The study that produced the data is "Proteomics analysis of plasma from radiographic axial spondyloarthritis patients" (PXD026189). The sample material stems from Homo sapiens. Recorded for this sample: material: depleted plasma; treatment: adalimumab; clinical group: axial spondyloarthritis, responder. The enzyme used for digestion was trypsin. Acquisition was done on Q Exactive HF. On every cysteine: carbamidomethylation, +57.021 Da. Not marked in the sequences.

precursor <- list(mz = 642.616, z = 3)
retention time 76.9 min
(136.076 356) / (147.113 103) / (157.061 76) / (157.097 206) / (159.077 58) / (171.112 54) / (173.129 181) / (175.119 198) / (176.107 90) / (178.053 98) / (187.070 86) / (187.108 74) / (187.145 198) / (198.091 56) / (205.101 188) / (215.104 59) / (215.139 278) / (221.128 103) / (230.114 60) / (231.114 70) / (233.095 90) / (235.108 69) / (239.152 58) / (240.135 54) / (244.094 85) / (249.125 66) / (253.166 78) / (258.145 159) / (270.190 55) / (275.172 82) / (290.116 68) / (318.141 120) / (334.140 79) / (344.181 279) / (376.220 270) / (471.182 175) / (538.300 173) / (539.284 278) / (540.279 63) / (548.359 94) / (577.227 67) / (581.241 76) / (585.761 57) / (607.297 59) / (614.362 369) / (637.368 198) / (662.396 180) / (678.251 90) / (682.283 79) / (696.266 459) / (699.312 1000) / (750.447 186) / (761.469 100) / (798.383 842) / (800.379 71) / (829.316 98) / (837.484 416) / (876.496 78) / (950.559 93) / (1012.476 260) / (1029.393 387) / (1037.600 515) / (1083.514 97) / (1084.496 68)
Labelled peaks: 136.076: Y immonium, 147.113: y1, 159.077: int. AD-CO, 187.070: int. AD, 187.108: int. DV-CO, 205.101: a2, 215.104: int. DV, 230.114: int. TQ, 233.095: b2, 244.094: int. QD, 258.145: y2-NH3, 275.172: y2, 290.116: b3, 334.140: int. DFA, 376.220: y3, 539.284: y4, 581.241: b5, 678.251: b6-H2O, 682.283: y5-NH3, 696.266: b6, 699.312: y5, 798.383: y6, 1012.476: y8, 1029.393: b9, 1083.514: y9
Suggested sequence: TMGYQDFADVVCYTQK
Reliability: very strong, 99%
Formula: C84H124N20O28S2; Calculated mass: 1924.8335 Da; Share of listed intensity explained: 50%; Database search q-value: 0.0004; Order taken from the database: T1-M2, Y4-Q5